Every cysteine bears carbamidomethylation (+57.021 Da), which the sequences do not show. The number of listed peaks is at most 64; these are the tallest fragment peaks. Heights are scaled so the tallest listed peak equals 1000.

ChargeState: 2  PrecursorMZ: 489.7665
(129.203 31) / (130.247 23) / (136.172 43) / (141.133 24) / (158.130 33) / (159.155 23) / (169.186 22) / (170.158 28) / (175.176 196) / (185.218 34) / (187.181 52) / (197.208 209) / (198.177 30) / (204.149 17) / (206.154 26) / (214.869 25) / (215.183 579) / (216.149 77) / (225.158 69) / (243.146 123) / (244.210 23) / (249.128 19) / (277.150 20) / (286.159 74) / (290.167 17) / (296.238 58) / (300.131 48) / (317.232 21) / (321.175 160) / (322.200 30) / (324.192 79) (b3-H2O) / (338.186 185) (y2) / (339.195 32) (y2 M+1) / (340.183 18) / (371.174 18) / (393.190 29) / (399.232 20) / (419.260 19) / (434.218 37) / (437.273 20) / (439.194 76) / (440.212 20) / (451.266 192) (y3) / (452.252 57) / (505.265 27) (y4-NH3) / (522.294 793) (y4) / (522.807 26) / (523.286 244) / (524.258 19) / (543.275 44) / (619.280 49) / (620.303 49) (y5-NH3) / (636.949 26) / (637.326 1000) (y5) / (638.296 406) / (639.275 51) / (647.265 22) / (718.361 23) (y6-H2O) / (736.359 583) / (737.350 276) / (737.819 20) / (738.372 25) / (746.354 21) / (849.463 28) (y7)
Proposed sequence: ELVDALYR
Confidence in the match: 0.99
Formula: C44H71N11O14
Monoisotopic mass: 977.5182 Da
Share of listed intensity explained: 36%
Cleavages seen: 5 of 7
Taxon: Trichodesmium erythraeum
Stretches of unproven order: L2-V3, Y7-R8

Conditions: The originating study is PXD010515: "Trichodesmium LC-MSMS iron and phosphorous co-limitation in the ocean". Sample from Trichodesmium erythraeum IMS101. Sample details: strain: IMS101. The peptides result from digestion with trypsin. The measurements were made on Orbitrap Fusion.